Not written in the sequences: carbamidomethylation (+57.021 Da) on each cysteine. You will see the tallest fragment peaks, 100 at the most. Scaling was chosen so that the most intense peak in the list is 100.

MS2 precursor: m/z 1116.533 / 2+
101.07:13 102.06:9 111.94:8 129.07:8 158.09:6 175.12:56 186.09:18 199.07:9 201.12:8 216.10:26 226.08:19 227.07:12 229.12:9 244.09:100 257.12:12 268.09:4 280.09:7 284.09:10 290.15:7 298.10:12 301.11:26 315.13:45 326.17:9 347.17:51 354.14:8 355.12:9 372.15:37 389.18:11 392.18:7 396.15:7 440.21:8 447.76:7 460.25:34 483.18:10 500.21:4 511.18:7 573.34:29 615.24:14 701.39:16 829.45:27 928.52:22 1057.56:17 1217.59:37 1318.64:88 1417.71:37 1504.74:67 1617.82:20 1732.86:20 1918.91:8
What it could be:
  NEAGQDLSVTCEVQQLLGDR | almost certain, 99%
Modifications: only the fixed ones
Elemental formula: C90H150N28O36S
Calculated mass: 2231.0488 Da
Cleavages seen: 18 of 19
Protein: ATP synthase subunit beta (atpD, Q31KS4)
Neutral mass: 2231.051 Da
Stretches of unproven order: N1-E2
Identified fragments: 175.12 y1+, 290.15 y2+, 347.17 y3+, 460.25 y4+, 573.34 y5+, 701.39 y6+, 829.45 y7+, 928.52 y8+, 1057.56 y9+, 1217.59 y10+, 1318.64 y11+, 1417.71 y12+, 1504.74 y13+, 1617.82 y14+, 1732.86 y15+, 244.09 b2+, 315.13 b3+, 372.15 b4+, 500.21 b5+, 615.24 b6+, 158.09 y1-NH3+, 226.08 b2-H2O+, 227.07 b2-NH3+, 298.10 b3-NH3+, 354.14 b4-H2O+, 355.12 b4-NH3+, 483.18 b5-NH3+, 216.10 a2+, 129.07 int(AG), 186.09 int(GQ), 201.12 int(LS), 229.12 int(DL), 257.12 int(QQ), 301.11 int(GQD), 101.07 imm. Q, 102.06 imm. E

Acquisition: The sample under study is from Synechococcus elongatus PCC 7942 = FACHB-805. Sample conditions: strain: PCC 7942; material: isolated thylakoid membranes; genotype: wild type; medium: BG11; treatment: growth light (40 µmol photons m-2 s-1); time: 14 days. The peptides result from digestion with trypsin. MS instrument: Q Exactive.